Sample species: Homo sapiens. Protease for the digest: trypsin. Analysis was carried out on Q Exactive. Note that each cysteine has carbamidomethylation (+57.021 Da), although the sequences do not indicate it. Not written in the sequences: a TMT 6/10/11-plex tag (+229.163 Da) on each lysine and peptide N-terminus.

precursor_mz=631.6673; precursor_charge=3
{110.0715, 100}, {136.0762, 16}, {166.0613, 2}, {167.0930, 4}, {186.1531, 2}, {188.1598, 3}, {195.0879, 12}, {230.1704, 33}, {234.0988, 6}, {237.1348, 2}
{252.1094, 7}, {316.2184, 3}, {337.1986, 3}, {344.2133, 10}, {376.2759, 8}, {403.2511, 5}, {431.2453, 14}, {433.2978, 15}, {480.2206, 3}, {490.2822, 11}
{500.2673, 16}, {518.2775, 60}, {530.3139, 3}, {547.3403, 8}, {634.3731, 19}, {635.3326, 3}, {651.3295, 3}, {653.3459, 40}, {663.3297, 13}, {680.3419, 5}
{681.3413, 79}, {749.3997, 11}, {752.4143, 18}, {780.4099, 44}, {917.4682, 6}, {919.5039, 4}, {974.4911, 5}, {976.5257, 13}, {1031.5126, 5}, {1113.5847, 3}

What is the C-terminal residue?
K = lysine.

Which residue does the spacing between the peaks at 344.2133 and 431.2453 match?
Gap 87.0320: serine (S), residue mass 87.0320.

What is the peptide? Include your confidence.
NSSYVHGGLDSNGK (firm)

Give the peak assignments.
110.0715 = Imm-H; 136.0762 = Imm-Y; 167.0930 = int(HG-CO); 195.0879 = int(HG); 230.1704 = whole tag; 237.1348 = int(VH); 252.1094 = int(HGG); 316.2184 = a1+; 344.2133 = b1+; 376.2759 = y1+; 403.2511 = a2+; 431.2453 = b2+; 433.2978 = y2+; 490.2822 = a3+; 500.2673 = b3-H2O+; 518.2775 = b3+; 530.3139 = y3-NH3+; 547.3403 = y3+; 634.3731 = y4+; 653.3459 = a4+; 663.3297 = b4-H2O+; 681.3413 = b4+; 749.3997 = y5+; 752.4143 = a5+; 780.4099 = b5+; 917.4682 = b6+; 919.5039 = y7+; 974.4911 = b7+; 976.5257 = y8+; 1031.5126 = b8+; 1113.5847 = y9+

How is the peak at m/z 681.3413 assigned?
The peak at m/z 681.3413 is the ion b4+, which here means the first 4 residues (NSSY), charge 1+.